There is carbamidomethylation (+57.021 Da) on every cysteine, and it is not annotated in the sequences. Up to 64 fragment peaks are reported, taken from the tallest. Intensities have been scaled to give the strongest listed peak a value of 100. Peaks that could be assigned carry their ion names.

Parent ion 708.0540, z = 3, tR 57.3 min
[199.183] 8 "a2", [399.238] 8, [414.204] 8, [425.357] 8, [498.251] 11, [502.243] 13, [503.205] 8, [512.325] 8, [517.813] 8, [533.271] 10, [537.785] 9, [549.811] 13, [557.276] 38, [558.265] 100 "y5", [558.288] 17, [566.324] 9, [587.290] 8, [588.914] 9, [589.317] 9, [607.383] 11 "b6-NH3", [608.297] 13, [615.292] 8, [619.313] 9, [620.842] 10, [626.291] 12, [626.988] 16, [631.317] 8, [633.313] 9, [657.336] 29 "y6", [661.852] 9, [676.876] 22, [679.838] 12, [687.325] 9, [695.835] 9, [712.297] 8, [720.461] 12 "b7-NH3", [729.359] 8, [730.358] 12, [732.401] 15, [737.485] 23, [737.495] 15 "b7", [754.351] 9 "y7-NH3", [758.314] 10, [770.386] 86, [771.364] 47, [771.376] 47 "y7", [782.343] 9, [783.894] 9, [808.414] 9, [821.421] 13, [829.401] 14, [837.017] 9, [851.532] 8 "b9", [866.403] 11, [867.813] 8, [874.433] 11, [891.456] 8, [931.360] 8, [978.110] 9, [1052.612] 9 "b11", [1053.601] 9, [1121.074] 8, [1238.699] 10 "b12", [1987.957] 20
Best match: IIILGNLGGSNWINVPNN(+0.98)GR - 70%; else IIILGNLGGSNWINVPN(+0.98)NGR - 15%; else something else - 15%
Same sequence; the site is what is uncertain.
Measured neutral mass: 2121.140 Da

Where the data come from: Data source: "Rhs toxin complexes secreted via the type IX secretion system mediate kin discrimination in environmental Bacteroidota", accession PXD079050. Organism of origin: Chryseobacterium nematophagum. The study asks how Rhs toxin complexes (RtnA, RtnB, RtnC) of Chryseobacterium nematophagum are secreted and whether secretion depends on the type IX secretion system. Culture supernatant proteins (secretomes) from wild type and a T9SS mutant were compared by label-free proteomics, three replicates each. Recorded for this sample: material: culture supernatant (secreted proteins); genotype: wild type; time: overnight culture; extract: TCA precipitation. Proteins were subjected to digestion with trypsin. Measured on timsTOF HT.